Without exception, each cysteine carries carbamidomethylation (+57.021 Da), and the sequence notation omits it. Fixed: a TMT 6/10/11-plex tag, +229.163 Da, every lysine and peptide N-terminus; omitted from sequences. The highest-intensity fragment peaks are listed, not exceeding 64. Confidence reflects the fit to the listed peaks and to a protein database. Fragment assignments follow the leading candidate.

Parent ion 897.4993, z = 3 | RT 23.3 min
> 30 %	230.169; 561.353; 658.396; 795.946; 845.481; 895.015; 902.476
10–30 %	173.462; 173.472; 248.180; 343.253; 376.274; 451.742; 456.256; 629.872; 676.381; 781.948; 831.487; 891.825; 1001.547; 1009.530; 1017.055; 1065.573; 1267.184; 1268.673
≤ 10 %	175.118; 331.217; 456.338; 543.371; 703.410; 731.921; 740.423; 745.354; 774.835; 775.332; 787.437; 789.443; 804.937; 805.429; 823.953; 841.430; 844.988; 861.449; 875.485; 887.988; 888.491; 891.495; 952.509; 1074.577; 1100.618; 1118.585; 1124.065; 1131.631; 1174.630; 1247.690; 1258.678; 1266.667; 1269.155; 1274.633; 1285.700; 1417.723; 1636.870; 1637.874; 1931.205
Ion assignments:
y6: 902.476
b12^2: 895.015
b11^2: 845.481
b10^2: 795.946
y3: 561.353
cleaved tag: 230.169
b4: 658.396
y4: 676.381
y1: 376.274
y14^2: 1017.055
y7: 1001.547
b1: 343.253
precursor-17^3: 891.825
y6^2: 451.742
b7^2: 629.872
y10-17: 1268.673
b15^2: 1065.573
y17^2: 1174.630
y5: 805.429
precursor-18^3: 891.495
y15^2: 1074.577
b2: 456.338
b9^2: 731.921
b3: 543.371
y10: 1285.700
y8: 1100.618
b8^2: 703.410
b10-17^2: 787.437
Suggested sequence: IISDKNEFGQVVPEN[+0.9840]GQK (confident)
Modified residues: deamidation on N15
Calculated mass: 2689.4895 Da
Matched intensity: 70%
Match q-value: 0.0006
Source protein: Beta-xylanase (CTHT_0050050, G0SBF1)
Residues: 51-68
Protein's organism: Chaetomium thermophilum
Observed mass: 2689.476 Da
Residues the ladder does not order: K5-E7, G16-Q17

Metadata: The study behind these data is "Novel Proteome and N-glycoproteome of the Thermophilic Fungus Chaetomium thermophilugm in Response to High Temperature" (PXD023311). Sample species: Thermochaetoides thermophila. Experimental condition: strain: CGMCC 3.17990; material: mycelium; medium: CCM medium; time: 3 days growth; temperature: 30, 50 and 55 °C mixed in one TMT set; fraction: 17. Digestion protease: trypsin. Acquired on Q Exactive Plus with HCD.